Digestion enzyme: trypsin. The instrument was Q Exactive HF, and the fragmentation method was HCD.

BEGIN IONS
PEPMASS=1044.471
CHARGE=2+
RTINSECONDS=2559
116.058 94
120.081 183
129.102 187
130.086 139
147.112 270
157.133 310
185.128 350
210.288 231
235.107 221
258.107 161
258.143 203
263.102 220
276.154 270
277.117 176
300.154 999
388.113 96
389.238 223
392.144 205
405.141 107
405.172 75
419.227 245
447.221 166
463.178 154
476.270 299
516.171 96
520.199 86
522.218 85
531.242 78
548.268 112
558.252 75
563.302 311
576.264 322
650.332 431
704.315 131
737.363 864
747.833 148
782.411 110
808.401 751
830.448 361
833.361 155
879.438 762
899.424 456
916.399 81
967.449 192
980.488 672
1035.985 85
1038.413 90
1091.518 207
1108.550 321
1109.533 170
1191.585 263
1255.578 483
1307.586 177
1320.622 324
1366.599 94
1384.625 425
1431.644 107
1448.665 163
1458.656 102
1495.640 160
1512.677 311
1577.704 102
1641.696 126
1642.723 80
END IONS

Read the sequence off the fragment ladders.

In neutral form, the 2+ precursor at m/z 1044.471 has a mass of 2086.927 Da.

Reading from the C-terminal end, the y series starts at water plus a proton (19.018):
y1 147.112: +128.094 = K
y2 276.154: +129.042 = E
y3 389.238: +113.084 = L/I
y4 476.270: +87.032 = S
y5 563.302: +87.032 = S
y6 650.332: +87.030 = S
y7 737.363: +87.031 = S
y8 808.401: +71.038 = A
y9 879.438: +71.037 = A
y10 980.488: +101.050 = T
y11 1108.550: +128.062 = Q
y12 1255.578: +147.028 = M(+15.99)
y13 1384.625: +129.047 = E
y14 1512.677: +128.052 = Q
Whole peptide (MH+) minus the last y ion: 575.26 = residues left unassigned

Stepping through the b ions from the N-terminus, beginning from a proton (1.007):
b2 185.128: +184.121 = a gap (could be A + L/I, in either order)
b3 300.154: +115.026 = D
b4 447.221: +147.067 = F
b5 576.264: +129.043 = E
b7 833.361: +257.097 = a gap (could be A + W, or C(+57.02) + P, or E + Q, in either order)

Partial sequence: <184.121>DFEQEM(ox)QTAASSSSLEK. L is written for L/I.

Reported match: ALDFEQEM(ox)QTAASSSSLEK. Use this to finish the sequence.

184.121 = AL (calculated 184.121)
Calculated mass 2086.936 Da; observed 2086.927 Da.

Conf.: 0.99
Peaks accounted for: b3 (300.154) | y7 (737.363) | y9 (879.438) | y8 (808.401) | y10 (980.488) | y12 (1255.578) | y6 (650.332) | y13 (1384.625) | b2 (185.128) | y13-CH4SO (1320.622) | b5 (576.264) | y11 (1108.550) | y14 (1512.677) | y5 (563.302) | a2 (157.133) | y4 (476.270) | y2 (276.154) | y1 (147.112) | y12-CH4SO (1191.585) | a4 (419.227) | y3 (389.238) | DF-CO internal (235.107) | DF internal (263.102) | y11-NH3 (1091.518) | DFE internal (392.144) | y2-H2O (258.143) | y1-H2O (129.102) | imm. F (120.081) | FE internal (277.117) | b4 (447.221) | EQ internal (258.107) | y14-NH3 (1495.640) | b7 (833.361) | y14-H2O++ (747.833) | y1-NH3 (130.086) | a5 (548.268) | QEM(ox) internal (405.141) | y13-H2O (1366.599) | DFEQ internal (520.199) | b8-CH4SO (916.399) | FEQ internal (405.172) | b5-H2O (558.252)